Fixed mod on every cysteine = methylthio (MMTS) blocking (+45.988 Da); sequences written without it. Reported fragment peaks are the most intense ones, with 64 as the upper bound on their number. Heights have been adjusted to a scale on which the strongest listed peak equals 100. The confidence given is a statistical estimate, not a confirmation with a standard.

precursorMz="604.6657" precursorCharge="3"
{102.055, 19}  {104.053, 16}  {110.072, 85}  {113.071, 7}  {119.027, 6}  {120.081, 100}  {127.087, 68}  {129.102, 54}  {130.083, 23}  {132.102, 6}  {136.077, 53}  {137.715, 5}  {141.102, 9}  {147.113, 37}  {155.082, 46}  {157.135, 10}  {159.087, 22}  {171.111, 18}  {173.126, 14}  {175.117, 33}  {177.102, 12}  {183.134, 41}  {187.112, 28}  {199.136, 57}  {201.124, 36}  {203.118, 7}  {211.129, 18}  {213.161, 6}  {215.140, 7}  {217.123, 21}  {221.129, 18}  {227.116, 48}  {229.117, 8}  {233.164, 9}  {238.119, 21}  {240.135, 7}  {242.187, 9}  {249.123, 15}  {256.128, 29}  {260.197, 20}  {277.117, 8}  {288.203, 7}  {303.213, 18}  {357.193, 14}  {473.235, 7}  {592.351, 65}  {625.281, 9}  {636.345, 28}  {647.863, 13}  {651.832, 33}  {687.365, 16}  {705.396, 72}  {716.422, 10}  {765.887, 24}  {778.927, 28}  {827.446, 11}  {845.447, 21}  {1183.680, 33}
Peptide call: GPTFPEPLKEVEDLLK [0.99]
Mods: none
Chemical formula: C84H134N18O26
Theoretical neutral mass: 1810.9717 Da
Error: +2.0 ppm
Intensity explained: 45%
Bond coverage: 8 of 15
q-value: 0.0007
Protein match: Uroporphyrinogen decarboxylase (UROD, A0A8V1AC82)
Protein's organism: Gallus gallus
Residues the ladder does not order: G1-P2, P5-E6, P7-K9, V11-L14
Peaks accounted for:
| m/z | ion |
|---|---|
| 102.055 | E immonium |
| 120.081 | F immonium |
| 127.087 | a2 |
| 129.102 | y1-18 |
| 147.113 | y1 |
| 155.082 | b2 |
| 238.119 | b3-18 |
| 242.187 | y2-18 |
| 256.128 | b3 |
| 260.197 | y2 |
| 592.351 | y10(2+) |
| 647.863 | y11-18(2+) |
| 705.396 | y12(2+) |
| 716.422 | y6 |
| 778.927 | y13(2+) |
| 827.446 | y7-18 |
| 845.447 | y7 |
| 1183.680 | y10 |

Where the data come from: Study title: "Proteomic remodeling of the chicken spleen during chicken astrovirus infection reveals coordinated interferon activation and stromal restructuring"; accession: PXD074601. Origin (species): Gallus gallus. Recorded for this sample: strain: specific-pathogen-free White Leghorn; material: spleen; time: 4 days post-infection. Protease for the digest: trypsin. Tandem mass spectra were obtained on Q Exactive.